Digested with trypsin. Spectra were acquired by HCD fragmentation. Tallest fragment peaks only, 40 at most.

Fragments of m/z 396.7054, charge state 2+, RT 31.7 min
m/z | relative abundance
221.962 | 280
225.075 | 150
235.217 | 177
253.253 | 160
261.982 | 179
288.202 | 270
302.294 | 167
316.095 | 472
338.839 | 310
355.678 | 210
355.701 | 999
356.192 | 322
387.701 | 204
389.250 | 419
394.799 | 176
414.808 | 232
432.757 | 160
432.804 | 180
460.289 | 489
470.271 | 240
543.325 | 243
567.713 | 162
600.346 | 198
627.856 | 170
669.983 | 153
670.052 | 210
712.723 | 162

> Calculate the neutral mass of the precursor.
The value is 791.396 Da, the product of (m/z − 1.00728) and 2.

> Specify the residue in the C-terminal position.
Arginine, i.e. R.

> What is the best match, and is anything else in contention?
QGM(ox)ATLR (0.99)

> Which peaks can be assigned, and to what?
y2 +LR (288.20), y3 +T (389.25), y4 +A (460.29), y5-CH4SO (543.33), y6-CH4SO (600.35), b3-NH3 (316.10), prec-H2O^2 (387.70)

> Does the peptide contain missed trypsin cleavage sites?
Zero.